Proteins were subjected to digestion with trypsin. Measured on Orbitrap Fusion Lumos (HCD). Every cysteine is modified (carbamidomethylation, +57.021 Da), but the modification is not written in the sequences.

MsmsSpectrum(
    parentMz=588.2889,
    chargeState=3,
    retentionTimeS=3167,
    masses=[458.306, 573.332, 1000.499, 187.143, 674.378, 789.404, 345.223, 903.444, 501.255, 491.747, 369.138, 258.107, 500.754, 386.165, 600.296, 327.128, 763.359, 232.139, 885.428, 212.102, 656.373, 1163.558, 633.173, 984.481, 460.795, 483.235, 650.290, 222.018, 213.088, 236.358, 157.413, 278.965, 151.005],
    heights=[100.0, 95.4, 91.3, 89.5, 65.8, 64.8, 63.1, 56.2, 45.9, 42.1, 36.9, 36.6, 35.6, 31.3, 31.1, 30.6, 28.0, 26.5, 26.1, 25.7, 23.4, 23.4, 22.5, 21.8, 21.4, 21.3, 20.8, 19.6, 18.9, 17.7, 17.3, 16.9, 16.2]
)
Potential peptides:
* TLQEQYPNDTDLLGR - 99%
Modified residues: none | Molecular formula: C75H119N21O28 | Error: -4.8 ppm | Explained intensity: 75% | Cleavages seen: 9 of 14 | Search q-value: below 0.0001 | Precursor neutral mass: 1761.845 Da
Assigned peaks:
232.139: y2
345.223: y3
458.306: y4
573.332: y5
674.378: y6
789.404: y7
903.444: y8
1000.499: y9
500.754: y9^2
1163.558: y10
600.296: b5
763.359: b6
656.373: y6-H2O
491.747: y9-H2O^2
187.143: a2
212.102: internal PN
258.107: internal QE
327.128: internal PND
386.165: internal QEQ